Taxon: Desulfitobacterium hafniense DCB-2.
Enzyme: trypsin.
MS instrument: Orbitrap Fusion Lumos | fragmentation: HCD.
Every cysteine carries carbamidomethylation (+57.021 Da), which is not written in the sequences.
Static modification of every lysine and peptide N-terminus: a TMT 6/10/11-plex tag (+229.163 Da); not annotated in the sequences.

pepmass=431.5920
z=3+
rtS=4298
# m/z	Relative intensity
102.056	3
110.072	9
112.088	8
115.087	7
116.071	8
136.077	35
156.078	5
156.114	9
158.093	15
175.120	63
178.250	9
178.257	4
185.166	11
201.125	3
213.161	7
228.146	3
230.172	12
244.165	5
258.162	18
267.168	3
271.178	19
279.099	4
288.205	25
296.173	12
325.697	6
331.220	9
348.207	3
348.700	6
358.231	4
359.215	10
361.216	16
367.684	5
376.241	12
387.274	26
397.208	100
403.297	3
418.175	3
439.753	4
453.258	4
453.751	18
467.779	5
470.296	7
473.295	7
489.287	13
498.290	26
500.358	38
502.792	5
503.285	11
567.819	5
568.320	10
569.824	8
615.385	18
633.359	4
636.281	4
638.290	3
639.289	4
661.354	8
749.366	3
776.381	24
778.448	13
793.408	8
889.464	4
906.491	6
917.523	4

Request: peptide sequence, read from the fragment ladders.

From precursor m/z 431.5920 and charge 3+, the neutral mass comes to 1291.754 Da.

With water plus a proton (19.018) as the starting point, the y ladder from the C-terminus reads:
y1 175.120: +156.102 = R
y2 288.205: +113.085 = L/I
y3 387.274: +99.069 = V
y4 500.358: +113.084 = L/I
y5 615.385: +115.027 = D
y6 778.448: +163.063 = Y
Whole peptide (MH+) minus the last y ion: 514.31 = maybe E + R, or V + W, after taking off the terminal +229.16; order not shown

With a proton (1.007) as the starting point, the b ladder from the N-terminus reads:
b1 359.215: +358.208 = E with the terminal +229.16
b 793.408: +434.193 = a gap (residues unknown)
b 906.491: +113.083 = L/I
Remainder from the last b ion to MH+ minus water: 368.26 = a gap (residues unknown)

The complement of y 778.448 lies 156.11 from b 359.215: R

Match: ERYDLVLR, calculated mass 1291.745 Da. These steps cannot tell L from I.

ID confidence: firm
Interpreted peaks: 102.06 [immonium E], 112.09 [immonium R-17], 136.08 [immonium Y], 158.09 [y1-17], 175.12 [y1], 185.17 [internal-LV-28], 213.16 [internal-LV], 230.17 [tag ion], 258.16 [b2^2], 271.18 [y2-17], 279.10 [internal-YD], 288.21 [y2], 331.22 [a1], 359.22 [b1], 387.27 [y3], 397.21 [b4^2], 453.75 [b5^2], 467.78 [y7^2], 498.29 [b2-17], 500.36 [y4], 503.29 [b6^2], 615.39 [y5], 661.35 [b3-17], 776.38 [b4-17], 778.45 [y6], 793.41 [b4], 889.46 [b5-17], 906.49 [b5], 917.52 [y7-17]